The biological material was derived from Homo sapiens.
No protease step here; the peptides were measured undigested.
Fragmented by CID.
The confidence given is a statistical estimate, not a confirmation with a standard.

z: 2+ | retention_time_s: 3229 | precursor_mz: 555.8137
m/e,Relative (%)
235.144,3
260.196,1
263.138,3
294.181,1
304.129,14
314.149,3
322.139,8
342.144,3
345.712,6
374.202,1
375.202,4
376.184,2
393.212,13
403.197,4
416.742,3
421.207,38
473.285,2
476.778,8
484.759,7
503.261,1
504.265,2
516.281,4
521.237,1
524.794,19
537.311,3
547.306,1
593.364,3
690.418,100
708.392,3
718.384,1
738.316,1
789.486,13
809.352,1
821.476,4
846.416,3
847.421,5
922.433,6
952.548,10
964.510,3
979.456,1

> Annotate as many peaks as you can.
mz,ion
260.196,y2
593.364,y5
690.418,y6
345.712,y6^2
789.486,y7
952.548,y8
476.778,y8^2
322.139,b3
421.207,b4
964.510,b9
304.129,b3-H2O
403.197,b4-H2O
393.212,a4
235.144,int. YV-CO
263.138,int. YV

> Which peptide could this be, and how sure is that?
GTYVPGYLLK (almost certain, 99%)

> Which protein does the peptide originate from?
Adhesion G-protein coupled receptor G1 (ADGRG1, Q9Y653), residues 509 to 518.

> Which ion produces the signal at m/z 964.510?
m/z 964.510 is labelled b9, which refers to the first 9 residues (GTYVPGYLL), charge 1+.

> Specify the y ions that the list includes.
y2, y5, y6, y7 and y8.